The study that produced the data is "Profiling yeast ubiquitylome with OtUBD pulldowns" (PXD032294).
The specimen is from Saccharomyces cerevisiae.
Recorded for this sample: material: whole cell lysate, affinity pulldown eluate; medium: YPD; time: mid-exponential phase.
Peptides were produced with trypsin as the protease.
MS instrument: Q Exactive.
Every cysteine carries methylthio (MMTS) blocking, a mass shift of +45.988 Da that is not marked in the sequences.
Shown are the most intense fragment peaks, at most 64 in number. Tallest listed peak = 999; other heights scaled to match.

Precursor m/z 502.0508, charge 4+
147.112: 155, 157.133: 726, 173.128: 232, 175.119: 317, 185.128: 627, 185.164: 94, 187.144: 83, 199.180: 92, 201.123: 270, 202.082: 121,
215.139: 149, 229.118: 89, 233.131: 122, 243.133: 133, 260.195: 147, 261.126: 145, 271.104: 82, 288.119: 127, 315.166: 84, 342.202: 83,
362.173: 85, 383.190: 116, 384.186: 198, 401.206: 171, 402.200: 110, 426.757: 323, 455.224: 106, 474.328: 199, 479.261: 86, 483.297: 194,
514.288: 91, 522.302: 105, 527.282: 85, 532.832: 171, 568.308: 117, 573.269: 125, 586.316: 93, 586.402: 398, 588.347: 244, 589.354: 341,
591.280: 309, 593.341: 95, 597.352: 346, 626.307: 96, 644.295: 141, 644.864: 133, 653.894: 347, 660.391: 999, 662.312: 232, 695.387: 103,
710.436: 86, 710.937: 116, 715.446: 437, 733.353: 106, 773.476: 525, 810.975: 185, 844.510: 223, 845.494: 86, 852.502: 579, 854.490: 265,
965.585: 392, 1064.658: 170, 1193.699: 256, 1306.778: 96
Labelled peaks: y1 +R at 175.119, y5 at 586.402, y6 +E at 715.446, y7 +H at 852.502, y7(2+) at 426.757, y8 +L at 965.585, y8(2+) at 483.297, y9 +V at 1064.658, y9(2+) at 532.832, y10 +E at 1193.699, y10(2+) at 597.352, y11 +I at 1306.778, y11(2+) at 653.894, y12(2+) +L at 710.436, y15(2+) +GGS at 810.975, y16(2+) +S at 854.490, b2 +IA at 185.128, b7 at 586.316, y10-H2O(2+) at 588.347, y16-H2O(2+) at 845.494, b7-H2O at 568.308, a2 at 157.133, int. LS-CO at 173.128, int. LS at 201.123, int. SGG at 202.082, int. IE-CO at 215.139, int. EV at 229.118, int. IE at 243.133, int. LSGG at 315.166, int. IEV at 342.202, int. EVLH at 479.261, y12(2+) M+1 at 710.937
ID: IALSGGSLIEVLHEGLLKR [confident]
PTMs: none; Formula: C90H157N25O26; Monoisotopic mass: 2004.1732 Da; Error: +0.5 ppm; Explained intensity: 58%; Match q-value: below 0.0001; Protein: 6-phosphogluconolactonase-like protein 2 (SOL2, P37262); Residues the ladder does not order: I1-A2, G5-S7, G15-K18